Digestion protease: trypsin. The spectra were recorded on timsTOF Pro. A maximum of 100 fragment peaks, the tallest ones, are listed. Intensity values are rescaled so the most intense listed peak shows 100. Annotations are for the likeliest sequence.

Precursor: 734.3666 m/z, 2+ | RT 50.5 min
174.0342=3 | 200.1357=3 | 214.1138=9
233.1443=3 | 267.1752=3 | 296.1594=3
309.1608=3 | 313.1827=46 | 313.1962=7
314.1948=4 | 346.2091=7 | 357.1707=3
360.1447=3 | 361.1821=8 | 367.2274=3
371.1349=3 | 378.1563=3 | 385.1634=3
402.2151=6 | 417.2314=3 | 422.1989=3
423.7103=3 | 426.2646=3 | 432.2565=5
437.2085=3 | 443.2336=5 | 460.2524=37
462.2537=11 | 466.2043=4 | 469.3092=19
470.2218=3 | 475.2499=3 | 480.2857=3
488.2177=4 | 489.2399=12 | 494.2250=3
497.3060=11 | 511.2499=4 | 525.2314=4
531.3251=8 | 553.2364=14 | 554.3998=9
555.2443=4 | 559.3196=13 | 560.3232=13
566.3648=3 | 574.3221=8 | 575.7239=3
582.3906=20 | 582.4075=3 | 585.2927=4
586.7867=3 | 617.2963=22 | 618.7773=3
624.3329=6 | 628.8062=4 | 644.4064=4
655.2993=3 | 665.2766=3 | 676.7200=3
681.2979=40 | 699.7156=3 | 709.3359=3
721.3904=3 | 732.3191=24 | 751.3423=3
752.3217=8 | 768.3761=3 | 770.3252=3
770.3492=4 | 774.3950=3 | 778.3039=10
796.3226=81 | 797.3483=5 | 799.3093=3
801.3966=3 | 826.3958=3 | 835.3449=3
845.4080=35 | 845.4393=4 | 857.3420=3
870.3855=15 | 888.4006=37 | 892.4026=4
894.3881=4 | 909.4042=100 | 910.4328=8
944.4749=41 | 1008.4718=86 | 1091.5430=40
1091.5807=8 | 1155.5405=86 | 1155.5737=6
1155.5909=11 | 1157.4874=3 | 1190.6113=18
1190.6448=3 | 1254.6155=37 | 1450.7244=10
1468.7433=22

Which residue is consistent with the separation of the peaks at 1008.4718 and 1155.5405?
With a residue mass of 147.0684, phenylalanine (F) matches the gap of 147.0687.

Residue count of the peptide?
13 residues long.

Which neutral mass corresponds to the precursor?
1466.719 Da; that is (m/z − 1.00728) times 2.

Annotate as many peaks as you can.
466.2043: y4 | 553.2364: y5 +S | 681.2979: y6 +Q | 796.3226: y7 +D | 909.4042: y8 +I | 1008.4718: y9 +V | 1155.5405: y10 +F | 1254.6155: y11 +V | 313.1827: b3 +NVV | 460.2524: b4 +F | 559.3196: b5 +V | 489.2399: y5-CH4SO | 617.2963: y6-CH4SO | 732.3191: y7-CH4SO | 778.3039: y7-H2O | 845.4080: y8-CH4SO | 944.4749: y9-CH4SO | 1091.5430: y10-CH4SO | 1190.6113: y11-CH4SO | 296.1594: b3-NH3 | 432.2565: a4 | 531.3251: a5 | 346.2091: internal VVF | 475.2499: internal FVID

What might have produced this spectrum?
NVVFVIDQSGSM(ox)R (99%)

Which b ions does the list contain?
b3, b4 and b5.